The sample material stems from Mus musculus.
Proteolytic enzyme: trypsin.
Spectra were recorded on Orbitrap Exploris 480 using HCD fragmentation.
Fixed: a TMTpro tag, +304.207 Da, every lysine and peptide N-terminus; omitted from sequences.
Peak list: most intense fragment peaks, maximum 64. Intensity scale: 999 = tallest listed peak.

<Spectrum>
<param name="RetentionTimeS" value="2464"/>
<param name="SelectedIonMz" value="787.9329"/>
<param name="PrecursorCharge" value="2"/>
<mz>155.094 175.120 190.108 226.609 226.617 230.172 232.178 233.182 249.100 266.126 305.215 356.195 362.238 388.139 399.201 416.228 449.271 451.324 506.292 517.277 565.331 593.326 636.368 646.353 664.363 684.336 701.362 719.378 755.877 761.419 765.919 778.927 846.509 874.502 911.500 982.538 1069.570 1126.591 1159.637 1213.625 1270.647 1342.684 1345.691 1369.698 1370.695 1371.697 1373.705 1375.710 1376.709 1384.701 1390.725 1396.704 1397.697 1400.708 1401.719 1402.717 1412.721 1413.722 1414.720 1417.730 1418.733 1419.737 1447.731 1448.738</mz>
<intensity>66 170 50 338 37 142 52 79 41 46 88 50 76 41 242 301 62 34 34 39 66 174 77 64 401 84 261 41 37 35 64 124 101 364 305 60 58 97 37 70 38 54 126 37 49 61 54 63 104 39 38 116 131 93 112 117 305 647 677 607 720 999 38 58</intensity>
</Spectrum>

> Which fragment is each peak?
y1 (175.120), y4 (416.228), y5 (517.277), y7 (701.362), y9 (911.500), y10 (982.538), y11 (1069.570), y12 (1126.591), y13 (1213.625), b1 (362.238), b2 (449.271), b3 (506.292), b4 (593.326), b5 (664.363), b6 (761.419), b7 (874.502), b10 (1159.637), y4-NH3 (399.201), y7-NH3 (684.336), b5-H2O (646.353), a4 (565.331), a5 (636.368), a7 (846.509), prec-H2O(2+) (778.927), tag ion (305.215)

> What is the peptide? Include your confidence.
GSGSAPLPSTPGSR [0.99]

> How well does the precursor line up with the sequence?
Calculation gives m/z 787.9265, hence an error of +8.1 ppm.

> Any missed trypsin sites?
Count: 0.

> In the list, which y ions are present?
y1, y4, y5, y7, y9, y10, y11, y12 and y13.